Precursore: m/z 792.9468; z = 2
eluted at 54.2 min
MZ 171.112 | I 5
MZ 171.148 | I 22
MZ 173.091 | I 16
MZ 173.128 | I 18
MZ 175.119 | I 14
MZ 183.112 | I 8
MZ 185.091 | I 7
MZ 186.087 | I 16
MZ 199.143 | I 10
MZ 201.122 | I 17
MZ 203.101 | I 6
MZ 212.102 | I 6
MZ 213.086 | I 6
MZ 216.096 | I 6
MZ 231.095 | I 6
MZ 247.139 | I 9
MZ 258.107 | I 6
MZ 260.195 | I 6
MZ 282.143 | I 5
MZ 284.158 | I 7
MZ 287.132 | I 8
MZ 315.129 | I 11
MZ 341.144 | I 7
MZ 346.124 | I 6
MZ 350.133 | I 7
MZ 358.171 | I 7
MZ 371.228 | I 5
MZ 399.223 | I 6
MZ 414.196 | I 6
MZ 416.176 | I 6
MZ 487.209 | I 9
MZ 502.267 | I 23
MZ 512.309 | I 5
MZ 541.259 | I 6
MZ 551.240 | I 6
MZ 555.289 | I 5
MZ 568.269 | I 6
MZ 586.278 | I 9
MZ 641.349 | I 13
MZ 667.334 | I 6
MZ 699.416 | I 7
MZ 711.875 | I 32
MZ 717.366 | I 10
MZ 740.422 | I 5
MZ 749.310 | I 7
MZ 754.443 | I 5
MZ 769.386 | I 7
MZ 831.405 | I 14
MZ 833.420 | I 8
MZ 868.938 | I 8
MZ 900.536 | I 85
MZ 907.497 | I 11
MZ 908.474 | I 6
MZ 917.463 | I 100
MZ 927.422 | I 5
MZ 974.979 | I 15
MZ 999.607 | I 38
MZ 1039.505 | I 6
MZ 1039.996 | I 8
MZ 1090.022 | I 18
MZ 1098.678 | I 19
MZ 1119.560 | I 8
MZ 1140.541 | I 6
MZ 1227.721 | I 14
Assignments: 260.195 (y2 +LK); 900.536 (y8); 999.607 (y9 +V); 1098.678 (y10 +V); 1227.721 (y11 +E); 173.091 (b2 +AT); 358.171 (b4 +GQ); 487.209 (b5 +E); 586.278 (b6 +V); 371.228 (y3-18); 212.102 (b3-18); 341.144 (b4-17); 568.269 (b6-18); 667.334 (b7-18); 287.132 (int. TGQ); 315.129 (int. GQE); 399.223 (int. VPTT); 414.196 (int. GQEV); 416.176 (int. TGQE); 512.309 (int. PTTVL); 641.349 (int. PTTVLE)
Potential peptides:
  ATGQEVVPTTVLELK - 90%
PTMs: none
Formula: C70H121N17O24
Calculated mass: 1583.8770 Da
Bonds covered: 6 of 14
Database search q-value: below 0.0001
Species: Phaeodactylum tricornutum
Neutral mass: 1583.879 Da

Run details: This sample is of Phaeodactylum tricornutum origin. Sample conditions: material: cells. Enzymatic digestion was performed using trypsin. Instrument: Q Exactive Plus.